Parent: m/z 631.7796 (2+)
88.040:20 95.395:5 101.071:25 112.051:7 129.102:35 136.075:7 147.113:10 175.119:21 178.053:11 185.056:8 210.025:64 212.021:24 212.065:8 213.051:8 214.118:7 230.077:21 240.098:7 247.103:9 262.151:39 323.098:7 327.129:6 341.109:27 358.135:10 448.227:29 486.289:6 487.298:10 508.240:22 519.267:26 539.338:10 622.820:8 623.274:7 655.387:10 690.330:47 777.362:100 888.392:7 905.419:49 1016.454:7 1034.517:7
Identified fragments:
y7 777.362
y8 905.419
y6 690.330
y2 262.151
y3 448.227
b3-NH3 341.109
y4 519.267
Q immonium 101.071
y9-H2O++ 508.240
y1 175.119
b2 230.077
a1 88.040
b3 358.135
b2-NH3 213.051
b2-H2O 212.065
y9-NH3 1016.454
y8-NH3 888.392
Best match: DNQQSGNAWSR 0.99
PTMs: none; Formula: C50H75N19O20; Monoisotopic mass: 1261.5436 Da; Backbone bonds with an ion: 8 of 10; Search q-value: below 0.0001; Protein: Acinus, isoform A (Acn, Q9VJ12); Location: 547-557; Taxon: Drosophila melanogaster; Order not fixed by the main ion series: D1-N2, G6-N7

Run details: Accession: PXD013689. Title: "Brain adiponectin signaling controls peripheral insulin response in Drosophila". Species of origin: Drosophila melanogaster. The sample: material: whole larvae lysate; extract: anti-Myc immunoprecipitation. The proteins had been digested by trypsin. Instrument = Q Exactive.